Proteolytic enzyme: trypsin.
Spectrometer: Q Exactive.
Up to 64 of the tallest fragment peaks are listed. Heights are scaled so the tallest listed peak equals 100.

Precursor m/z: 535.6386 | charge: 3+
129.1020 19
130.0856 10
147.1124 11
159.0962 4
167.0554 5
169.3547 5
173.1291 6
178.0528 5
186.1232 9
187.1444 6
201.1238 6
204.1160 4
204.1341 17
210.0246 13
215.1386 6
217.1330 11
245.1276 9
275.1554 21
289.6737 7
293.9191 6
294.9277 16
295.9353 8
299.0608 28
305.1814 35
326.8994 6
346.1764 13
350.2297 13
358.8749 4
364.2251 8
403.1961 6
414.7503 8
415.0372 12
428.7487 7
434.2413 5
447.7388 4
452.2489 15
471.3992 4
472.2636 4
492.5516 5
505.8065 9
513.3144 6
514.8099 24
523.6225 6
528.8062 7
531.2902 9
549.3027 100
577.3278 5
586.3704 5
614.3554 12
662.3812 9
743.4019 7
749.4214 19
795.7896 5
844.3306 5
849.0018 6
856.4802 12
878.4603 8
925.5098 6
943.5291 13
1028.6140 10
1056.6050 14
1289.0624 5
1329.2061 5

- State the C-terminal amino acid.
  K (lysine).

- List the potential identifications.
  LDRKTLESLPFTGK (high, 99%)

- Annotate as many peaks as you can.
  - y1-H2O, 129.1020
- y1-NH3, 130.0856
- y1, 147.1124
- y2-H2O, 186.1232
- internal-TL-CO, 187.1444
- a2, 201.1238
- y2, 204.1341
- internal-TL, 215.1386
- internal-PF-CO, 217.1330
- internal-PF, 245.1276
- y5++, 275.1554
- y3, 305.1814
- internal-PFT, 346.1764
- b6++, 364.2251
- internal-PFTG, 403.1961
- b7++, 428.7487
- y4-H2O, 434.2413
- y4, 452.2489
- b8++, 472.2636
- b4, 513.3144
- b9++, 528.8062
- y5-H2O, 531.2902
- y5, 549.3027
- b10++, 577.3278
- a5, 586.3704
- b5, 614.3554
- y6, 662.3812
- y7, 749.4214
- b7, 856.4802
- y8, 878.4603
- b8-H2O, 925.5098
- b8, 943.5291
- a9, 1028.6140
- b9, 1056.6050